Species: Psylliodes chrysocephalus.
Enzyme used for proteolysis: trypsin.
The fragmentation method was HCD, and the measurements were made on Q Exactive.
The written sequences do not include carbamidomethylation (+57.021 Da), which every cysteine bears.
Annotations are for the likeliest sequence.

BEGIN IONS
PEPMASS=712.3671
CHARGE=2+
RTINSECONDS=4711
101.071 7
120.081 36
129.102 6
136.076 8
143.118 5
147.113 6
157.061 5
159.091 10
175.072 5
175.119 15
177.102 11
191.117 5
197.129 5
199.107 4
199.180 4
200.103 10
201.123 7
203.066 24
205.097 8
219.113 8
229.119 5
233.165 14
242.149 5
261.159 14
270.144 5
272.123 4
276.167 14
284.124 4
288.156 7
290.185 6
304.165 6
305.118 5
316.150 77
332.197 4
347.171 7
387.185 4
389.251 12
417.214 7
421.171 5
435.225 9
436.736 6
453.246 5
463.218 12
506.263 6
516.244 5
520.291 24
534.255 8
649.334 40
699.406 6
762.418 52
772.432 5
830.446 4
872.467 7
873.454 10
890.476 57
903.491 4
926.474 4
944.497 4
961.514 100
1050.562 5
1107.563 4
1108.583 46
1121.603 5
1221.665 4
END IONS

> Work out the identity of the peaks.
101.07: imm. Q, 120.08: imm. F, 175.07: a2, 175.12: y1, 191.12: internal-FA-CO, 200.10: internal-AQ, 201.12: internal-DL-CO, 203.07: b2, 219.11: internal-FA, 229.12: internal-DL, 233.17: internal-LF-CO, 242.15: internal-QL, 261.16: internal-LF, 276.17: y2, 288.16: a3, 316.15: b3, 332.20: internal-LFA, 347.17: internal-FAQ, 389.25: y3, 435.23: a4, 436.74: y7-H2O++, 463.22: b4, 506.26: a5, 516.24: b5-H2O, 520.29: y4, 534.26: b5, 649.33: y5, 762.42: y6, 872.47: y7-H2O, 873.45: y7-NH3, 890.48: y7, 961.51: y8, 1108.58: y9, 1221.67: y10

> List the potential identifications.
SDLFAQLEMLTR (99%)

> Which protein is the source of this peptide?
Aldehyde dehydrogenase domain-containing protein (PSYICH_LOCUS13469, A0A9P0GKT8), residues 116 to 127.

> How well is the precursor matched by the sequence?
theoretical_mz=712.3661; error=+1.4 ppm.

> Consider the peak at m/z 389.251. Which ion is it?
The peak at m/z 389.251 is assigned to y3, which represents the last 3 residues (LTR), charge 1+.